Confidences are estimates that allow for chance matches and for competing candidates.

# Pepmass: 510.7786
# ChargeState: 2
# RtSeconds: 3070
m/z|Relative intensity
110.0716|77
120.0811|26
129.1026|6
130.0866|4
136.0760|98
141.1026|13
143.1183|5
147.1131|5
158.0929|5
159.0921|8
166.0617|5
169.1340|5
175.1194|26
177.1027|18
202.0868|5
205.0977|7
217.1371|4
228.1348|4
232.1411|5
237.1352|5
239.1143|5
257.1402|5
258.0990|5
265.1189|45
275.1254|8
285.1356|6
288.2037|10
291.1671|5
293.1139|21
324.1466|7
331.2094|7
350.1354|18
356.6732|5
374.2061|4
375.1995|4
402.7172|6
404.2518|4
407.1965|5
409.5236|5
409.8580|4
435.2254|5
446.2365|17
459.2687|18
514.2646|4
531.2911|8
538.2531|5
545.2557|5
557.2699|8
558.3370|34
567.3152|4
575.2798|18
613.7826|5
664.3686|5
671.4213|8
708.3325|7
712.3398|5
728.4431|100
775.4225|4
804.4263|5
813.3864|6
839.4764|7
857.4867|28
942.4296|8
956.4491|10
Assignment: YEGLVQVGR (0.99)
PTMs: none; Formula: C45H73N13O14; Precursor error: +2.6 ppm; Cleavages seen: 8 of 8; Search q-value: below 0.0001; From protein: Vitellogenin 3, phosvitinless isoform X1 (vtg3, A0AC58GPD5); Position in protein: 46-54; Organism: Danio rerio; Precursor neutral mass: 1019.543 Da; Stretches of unproven order: none
Fragment annotation:
imm. Y	136.0760
y1-NH3	158.0929
y1	175.1194
int VQ	228.1348
y2	232.1411
a2	265.1189
b2	293.1139
y3	331.2094
b3	350.1354
y4	459.2687
y5	558.3370
y6	671.4213
y7	728.4431
y8-H2O	839.4764
y8	857.4867

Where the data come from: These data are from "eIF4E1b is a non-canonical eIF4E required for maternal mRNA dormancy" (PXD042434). The specimen is from Danio rerio. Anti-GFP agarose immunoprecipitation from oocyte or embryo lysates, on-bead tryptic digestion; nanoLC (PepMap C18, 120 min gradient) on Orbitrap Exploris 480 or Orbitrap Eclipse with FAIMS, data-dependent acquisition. Proteins were proteolysed with trypsin. Precursors were fragmented using HCD.